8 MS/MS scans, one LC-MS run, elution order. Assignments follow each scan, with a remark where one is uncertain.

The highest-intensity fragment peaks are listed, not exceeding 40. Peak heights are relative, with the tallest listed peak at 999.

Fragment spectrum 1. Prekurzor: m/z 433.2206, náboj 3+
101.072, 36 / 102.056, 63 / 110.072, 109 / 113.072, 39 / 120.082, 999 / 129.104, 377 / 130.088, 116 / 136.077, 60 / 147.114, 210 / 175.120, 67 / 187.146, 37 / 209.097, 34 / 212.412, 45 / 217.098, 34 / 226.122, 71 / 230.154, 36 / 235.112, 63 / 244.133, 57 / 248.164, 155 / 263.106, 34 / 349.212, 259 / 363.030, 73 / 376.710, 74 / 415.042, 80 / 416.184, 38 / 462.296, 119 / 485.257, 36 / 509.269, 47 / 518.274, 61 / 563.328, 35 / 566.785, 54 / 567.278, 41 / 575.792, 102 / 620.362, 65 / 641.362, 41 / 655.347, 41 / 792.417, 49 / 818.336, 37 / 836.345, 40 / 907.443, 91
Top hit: FDKDGDGTITTK
Certainty: very strong
Alternative assignments: none found
Formula: C55H88N14O22
Calculated mass: 1296.6198 Da
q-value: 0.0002
Source protein: Calmodulin-1 (CALM1, P0DP23)
Residues: 20-31
Peptide ends: one end was not made by the enzyme
Peak identities:
101.072, 36 [?] / 102.056, 63 [?] / 110.072, 109 [?] / 113.072, 39 [?] / 120.082, 999 [immonium F] / 129.104, 377 [y1-H2O] / 130.088, 116 [y1-NH3] / 136.077, 60 [?] / 147.114, 210 [y1] / 175.120, 67 [?] / 187.146, 37 [?] / 209.097, 34 [?] / 212.412, 45 [?] / 217.098, 34 [?] / 226.122, 71 [?] / 230.154, 36 [y2-H2O] / 235.112, 63 [a2] / 244.133, 57 [int(DK)] / 248.164, 155 [y2] / 263.106, 34 [b2] / 349.212, 259 [y3] / 363.030, 73 [?] / 376.710, 74 [?] / 415.042, 80 [?] / 416.184, 38 [int(DKDG)] / 462.296, 119 [y4] / 485.257, 36 [?] / 509.269, 47 [y10-H2O(2+)] / 518.274, 61 [y10(2+)] / 563.328, 35 [?] / 566.785, 54 [y11-H2O(2+)] / 567.278, 41 [y11-NH3(2+)] / 575.792, 102 [y11(2+)] / 620.362, 65 [y6] / 641.362, 41 [?] / 655.347, 41 [?] / 792.417, 49 [y8] / 818.336, 37 [b8-H2O] / 836.345, 40 [b8] / 907.443, 91 [y9]

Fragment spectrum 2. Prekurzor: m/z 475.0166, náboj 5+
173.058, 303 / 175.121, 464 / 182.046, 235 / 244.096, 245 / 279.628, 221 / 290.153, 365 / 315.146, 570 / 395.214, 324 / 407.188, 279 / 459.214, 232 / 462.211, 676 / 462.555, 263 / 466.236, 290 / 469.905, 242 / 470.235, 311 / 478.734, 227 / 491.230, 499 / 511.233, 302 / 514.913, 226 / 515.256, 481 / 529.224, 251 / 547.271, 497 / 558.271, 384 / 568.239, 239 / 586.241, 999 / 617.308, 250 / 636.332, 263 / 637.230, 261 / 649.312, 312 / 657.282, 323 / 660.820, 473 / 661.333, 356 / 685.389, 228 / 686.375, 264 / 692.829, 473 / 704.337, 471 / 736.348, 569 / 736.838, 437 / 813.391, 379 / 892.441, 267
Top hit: GGHGYGGAGDASSGFHGGHFVHM[+15.9949]R
Certainty: strong
Alternative assignments: none found
Formula: C101H139N35O31S
Calculated mass: 2370.0097 Da
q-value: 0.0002
Source protein: Heterogeneous nuclear ribonucleoprotein H3 (HNRNPH3, P31942)
Residues: 177-200
Peptide ends: one end was not made by the enzyme
Peak identities:
173.058, 303 [?] / 175.121, 464 [y1] / 182.046, 235 [?] / 244.096, 245 [int(AGD)] / 279.628, 221 [?] / 290.153, 365 [?] / 315.146, 570 [?] / 395.214, 324 [?] / 407.188, 279 [?] / 459.214, 232 [y3] / 462.211, 676 [y12(3+)] / 462.555, 263 [?] / 466.236, 290 [?] / 469.905, 242 [?] / 470.235, 311 [?] / 478.734, 227 [y8(2+)] / 491.230, 499 [y13(3+)] / 511.233, 302 [?] / 514.913, 226 [y14(3+)] / 515.256, 481 [?] / 529.224, 251 [b6] / 547.271, 497 [y9(2+)] / 558.271, 384 [?] / 568.239, 239 [b7-H2O] / 586.241, 999 [b7] / 617.308, 250 [y11-CH4SO(2+)] / 636.332, 263 [?] / 637.230, 261 [?] / 649.312, 312 [y11(2+)] / 657.282, 323 [b8] / 660.820, 473 [?] / 661.333, 356 [?] / 685.389, 228 [?] / 686.375, 264 [?] / 692.829, 473 [y12(2+)] / 704.337, 471 [?] / 736.348, 569 [y13(2+)] / 736.838, 437 [?] / 813.391, 379 [?] / 892.441, 267 [?]

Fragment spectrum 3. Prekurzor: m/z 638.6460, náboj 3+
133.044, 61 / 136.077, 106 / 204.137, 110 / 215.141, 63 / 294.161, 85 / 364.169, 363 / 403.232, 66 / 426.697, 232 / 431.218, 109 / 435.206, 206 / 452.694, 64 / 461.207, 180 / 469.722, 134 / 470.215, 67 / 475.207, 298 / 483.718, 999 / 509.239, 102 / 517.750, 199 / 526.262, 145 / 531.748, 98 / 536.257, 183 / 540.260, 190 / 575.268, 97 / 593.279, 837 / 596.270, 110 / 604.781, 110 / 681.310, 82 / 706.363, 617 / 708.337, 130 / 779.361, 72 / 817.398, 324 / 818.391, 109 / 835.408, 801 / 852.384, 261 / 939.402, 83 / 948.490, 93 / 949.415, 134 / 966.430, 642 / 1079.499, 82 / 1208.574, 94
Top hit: GVHHYSGNNIELGTAC[+57.0215]GK
Certainty: very strong
Alternative assignments: none found
Formula: C80H124N26O27S
Calculated mass: 1912.8850 Da
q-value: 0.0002
Source protein: Large ribosomal subunit protein eL30 (RPL30, P62888)
Residues: 70-87
Peptide ends: one end was not made by the enzyme
Peak identities:
133.044, 61 [immonium C(cam)] / 136.077, 106 [immonium Y] / 204.137, 110 [y2] / 215.141, 63 [?] / 294.161, 85 [b3] / 364.169, 363 [y3] / 403.232, 66 [?] / 426.697, 232 [b8(2+)] / 431.218, 109 [b4] / 435.206, 206 [y4] / 452.694, 64 [?] / 461.207, 180 [?] / 469.722, 134 [?] / 470.215, 67 [?] / 475.207, 298 [b9-NH3(2+)] / 483.718, 999 [b9(2+)] / 509.239, 102 [?] / 517.750, 199 [?] / 526.262, 145 [?] / 531.748, 98 [b10-NH3(2+)] / 536.257, 183 [y5] / 540.260, 190 [b10(2+)] / 575.268, 97 [y6-H2O] / 593.279, 837 [y6] / 596.270, 110 [b11-NH3(2+)] / 604.781, 110 [b11(2+)] / 681.310, 82 [b6] / 706.363, 617 [y7] / 708.337, 130 [?] / 779.361, 72 [?] / 817.398, 324 [y8-H2O] / 818.391, 109 [y8-NH3] / 835.408, 801 [y8] / 852.384, 261 [b8] / 939.402, 83 [?] / 948.490, 93 [y9] / 949.415, 134 [b9-NH3] / 966.430, 642 [b9] / 1079.499, 82 [b10] / 1208.574, 94 [b11]

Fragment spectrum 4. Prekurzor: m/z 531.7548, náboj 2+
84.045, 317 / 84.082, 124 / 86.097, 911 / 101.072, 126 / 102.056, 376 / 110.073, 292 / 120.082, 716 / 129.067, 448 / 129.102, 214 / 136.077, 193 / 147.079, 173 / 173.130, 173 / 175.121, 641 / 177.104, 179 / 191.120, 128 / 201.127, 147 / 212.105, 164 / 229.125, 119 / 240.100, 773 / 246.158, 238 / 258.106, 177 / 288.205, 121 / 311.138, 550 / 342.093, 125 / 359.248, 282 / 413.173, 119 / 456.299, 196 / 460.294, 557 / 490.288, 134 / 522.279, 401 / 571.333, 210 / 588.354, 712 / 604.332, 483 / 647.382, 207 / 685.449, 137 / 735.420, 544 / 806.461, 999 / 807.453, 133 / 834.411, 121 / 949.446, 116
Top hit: EDDVNMAIR
Certainty: moderate
Alternative assignments: none found
Peak identities:
84.045, 317 [immonium E-H2O] / 84.082, 124 [?] / 86.097, 911 [immonium L/I] / 101.072, 126 [?] / 102.056, 376 [a1] / 110.073, 292 [?] / 120.082, 716 [?] / 129.067, 448 [?] / 129.102, 214 [?] / 136.077, 193 [?] / 147.079, 173 [?] / 173.130, 173 [?] / 175.121, 641 [y1] / 177.104, 179 [?] / 191.120, 128 [?] / 201.127, 147 [?] / 212.105, 164 [?] / 229.125, 119 [?] / 240.100, 773 [?] / 246.158, 238 [?] / 258.106, 177 [?] / 288.205, 121 [y2] / 311.138, 550 [?] / 342.093, 125 [b3-H2O] / 359.248, 282 [?] / 413.173, 119 [?] / 456.299, 196 [?] / 460.294, 557 [?] / 490.288, 134 [y4] / 522.279, 401 [?] / 571.333, 210 [?] / 588.354, 712 [?] / 604.332, 483 [y5] / 647.382, 207 [?] / 685.449, 137 [?] / 735.420, 544 [?] / 806.461, 999 [?] / 807.453, 133 [?] / 834.411, 121 [?] / 949.446, 116 [?]

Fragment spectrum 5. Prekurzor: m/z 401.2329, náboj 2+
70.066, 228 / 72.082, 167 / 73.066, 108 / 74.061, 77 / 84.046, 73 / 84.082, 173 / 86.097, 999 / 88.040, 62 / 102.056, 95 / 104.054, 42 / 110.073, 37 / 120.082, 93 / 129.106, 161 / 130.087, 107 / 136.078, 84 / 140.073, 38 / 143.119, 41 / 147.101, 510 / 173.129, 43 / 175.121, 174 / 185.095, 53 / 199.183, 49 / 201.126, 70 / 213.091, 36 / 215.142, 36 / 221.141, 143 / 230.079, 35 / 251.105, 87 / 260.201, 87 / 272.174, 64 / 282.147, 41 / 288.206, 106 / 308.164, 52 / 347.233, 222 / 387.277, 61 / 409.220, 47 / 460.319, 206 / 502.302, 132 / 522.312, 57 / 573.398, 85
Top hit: EGLDVLR
Certainty: weak
Alternative assignments: none found
Peak identities:
70.066, 228 [?] / 72.082, 167 [immonium V] / 73.066, 108 [?] / 74.061, 77 [?] / 84.046, 73 [immonium E-H2O] / 84.082, 173 [?] / 86.097, 999 [immonium L/I] / 88.040, 62 [immonium D] / 102.056, 95 [a1] / 104.054, 42 [?] / 110.073, 37 [?] / 120.082, 93 [?] / 129.106, 161 [?] / 130.087, 107 [?] / 136.078, 84 [?] / 140.073, 38 [?] / 143.119, 41 [?] / 147.101, 510 [?] / 173.129, 43 [?] / 175.121, 174 [y1] / 185.095, 53 [?] / 199.183, 49 [?] / 201.126, 70 [?] / 213.091, 36 [?] / 215.142, 36 [?] / 221.141, 143 [?] / 230.079, 35 [?] / 251.105, 87 [?] / 260.201, 87 [?] / 272.174, 64 [?] / 282.147, 41 [b3-H2O] / 288.206, 106 [y2] / 308.164, 52 [?] / 347.233, 222 [?] / 387.277, 61 [y3] / 409.220, 47 [?] / 460.319, 206 [?] / 502.302, 132 [y4] / 522.312, 57 [?] / 573.398, 85 [?]

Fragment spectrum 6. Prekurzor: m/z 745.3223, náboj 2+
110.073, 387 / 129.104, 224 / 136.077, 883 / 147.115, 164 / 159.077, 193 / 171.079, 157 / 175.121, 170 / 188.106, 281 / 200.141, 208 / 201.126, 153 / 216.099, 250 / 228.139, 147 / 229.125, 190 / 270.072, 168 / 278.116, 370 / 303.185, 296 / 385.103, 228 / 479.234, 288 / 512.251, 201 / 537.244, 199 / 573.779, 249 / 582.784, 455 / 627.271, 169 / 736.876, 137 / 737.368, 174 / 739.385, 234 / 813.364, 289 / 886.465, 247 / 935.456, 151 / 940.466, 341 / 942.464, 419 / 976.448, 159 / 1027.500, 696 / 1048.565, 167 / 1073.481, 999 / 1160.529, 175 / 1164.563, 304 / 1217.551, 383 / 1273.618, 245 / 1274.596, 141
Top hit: DN[-17.0265]GDYPYFETSAK
Certainty: weak
Alternative assignments: none found
Peak identities:
110.073, 387 [?] / 129.104, 224 [y1-H2O] / 136.077, 883 [immonium Y] / 147.115, 164 [y1] / 159.077, 193 [?] / 171.079, 157 [?] / 175.121, 170 [?] / 188.106, 281 [?] / 200.141, 208 [y2-H2O] / 201.126, 153 [y2-NH3] / 216.099, 250 [?] / 228.139, 147 [?] / 229.125, 190 [?] / 270.072, 168 [b3] / 278.116, 370 [?] / 303.185, 296 [?] / 385.103, 228 [b4] / 479.234, 288 [?] / 512.251, 201 [?] / 537.244, 199 [?] / 573.779, 249 [?] / 582.784, 455 [?] / 627.271, 169 [?] / 736.876, 137 [?] / 737.368, 174 [?] / 739.385, 234 [?] / 813.364, 289 [?] / 886.465, 247 [?] / 935.456, 151 [?] / 940.466, 341 [?] / 942.464, 419 [y8] / 976.448, 159 [?] / 1027.500, 696 [?] / 1048.565, 167 [?] / 1073.481, 999 [?] / 1160.529, 175 [?] / 1164.563, 304 [?] / 1217.551, 383 [?] / 1273.618, 245 [?] / 1274.596, 141 [?]

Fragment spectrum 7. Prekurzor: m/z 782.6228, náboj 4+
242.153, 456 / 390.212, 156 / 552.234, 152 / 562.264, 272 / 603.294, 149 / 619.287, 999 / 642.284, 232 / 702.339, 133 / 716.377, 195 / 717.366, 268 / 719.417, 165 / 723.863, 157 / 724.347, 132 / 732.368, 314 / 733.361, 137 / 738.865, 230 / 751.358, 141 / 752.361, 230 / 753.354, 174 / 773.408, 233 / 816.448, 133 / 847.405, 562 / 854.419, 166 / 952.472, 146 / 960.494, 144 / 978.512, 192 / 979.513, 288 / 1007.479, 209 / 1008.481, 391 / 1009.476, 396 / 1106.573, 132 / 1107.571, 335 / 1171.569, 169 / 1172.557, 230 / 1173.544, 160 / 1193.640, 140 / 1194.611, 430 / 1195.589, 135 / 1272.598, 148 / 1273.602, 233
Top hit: LQAALDDEEAGGRPAMEPGN[+0.9840]GSLDLGGDSAGR
Certainty: very weak
Alternative assignments: none found
Peak identities:
242.153, 456 [b2] / 390.212, 156 [y4] / 552.234, 152 [?] / 562.264, 272 [y6] / 603.294, 149 [?] / 619.287, 999 [y7] / 642.284, 232 [?] / 702.339, 133 [?] / 716.377, 195 [?] / 717.366, 268 [?] / 719.417, 165 [?] / 723.863, 157 [?] / 724.347, 132 [?] / 732.368, 314 [y8] / 733.361, 137 [?] / 738.865, 230 [b15-H2O(2+)] / 751.358, 141 [?] / 752.361, 230 [?] / 753.354, 174 [?] / 773.408, 233 [?] / 816.448, 133 [?] / 847.405, 562 [y9] / 854.419, 166 [?] / 952.472, 146 [?] / 960.494, 144 [y10] / 978.512, 192 [?] / 979.513, 288 [?] / 1007.479, 209 [?] / 1008.481, 391 [?] / 1009.476, 396 [?] / 1106.573, 132 [?] / 1107.571, 335 [?] / 1171.569, 169 [?] / 1172.557, 230 [?] / 1173.544, 160 [?] / 1193.640, 140 [?] / 1194.611, 430 [?] / 1195.589, 135 [?] / 1272.598, 148 [?] / 1273.602, 233 [?]

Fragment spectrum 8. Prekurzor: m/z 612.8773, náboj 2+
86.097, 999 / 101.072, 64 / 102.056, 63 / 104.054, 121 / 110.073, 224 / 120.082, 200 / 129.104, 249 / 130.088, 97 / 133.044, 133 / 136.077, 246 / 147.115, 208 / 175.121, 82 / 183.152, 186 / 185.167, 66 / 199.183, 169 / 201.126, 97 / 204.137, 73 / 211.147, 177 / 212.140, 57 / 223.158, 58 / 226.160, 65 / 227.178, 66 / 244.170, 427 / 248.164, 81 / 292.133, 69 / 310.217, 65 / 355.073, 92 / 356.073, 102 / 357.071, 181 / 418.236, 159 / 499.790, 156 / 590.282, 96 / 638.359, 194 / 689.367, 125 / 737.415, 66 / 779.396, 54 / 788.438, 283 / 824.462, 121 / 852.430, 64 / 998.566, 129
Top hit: LIPIVVEQTGR
Certainty: very strong
Alternative assignments: none found
Formula: C55H97N15O16
Calculated mass: 1223.7238 Da
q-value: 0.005
Source protein: ATP-dependent Clp protease proteolytic subunit, mitochondrial (CLPP, Q16740)
Residues: 58-68
Peptide ends: one end was not made by the enzyme
Peak identities:
86.097, 999 [immonium L/I] / 101.072, 64 [immonium Q] / 102.056, 63 [immonium E] / 104.054, 121 [?] / 110.073, 224 [?] / 120.082, 200 [?] / 129.104, 249 [?] / 130.088, 97 [?] / 133.044, 133 [?] / 136.077, 246 [?] / 147.115, 208 [?] / 175.121, 82 [y1] / 183.152, 186 [?] / 185.167, 66 [?] / 199.183, 169 [a2] / 201.126, 97 [?] / 204.137, 73 [?] / 211.147, 177 [?] / 212.140, 57 [?] / 223.158, 58 [?] / 226.160, 65 [?] / 227.178, 66 [b2] / 244.170, 427 [?] / 248.164, 81 [?] / 292.133, 69 [?] / 310.217, 65 [int(PIV)] / 355.073, 92 [?] / 356.073, 102 [?] / 357.071, 181 [?] / 418.236, 159 [?] / 499.790, 156 [y9(2+)] / 590.282, 96 [?] / 638.359, 194 [?] / 689.367, 125 [y6] / 737.415, 66 [?] / 779.396, 54 [?] / 788.438, 283 [y7] / 824.462, 121 [?] / 852.430, 64 [?] / 998.566, 129 [y9]

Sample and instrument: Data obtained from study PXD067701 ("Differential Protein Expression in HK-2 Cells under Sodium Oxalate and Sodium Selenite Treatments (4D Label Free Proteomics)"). Sample from Homo sapiens. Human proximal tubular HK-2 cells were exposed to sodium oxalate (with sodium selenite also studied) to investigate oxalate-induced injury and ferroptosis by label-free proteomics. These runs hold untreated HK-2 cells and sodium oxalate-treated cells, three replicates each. Sample details: strain: HK-2; material: cells; treatment: sodium oxalate. Proteins were proteolysed with trypsin. Precursors were fragmented using HCD; instrument: Q Exactive.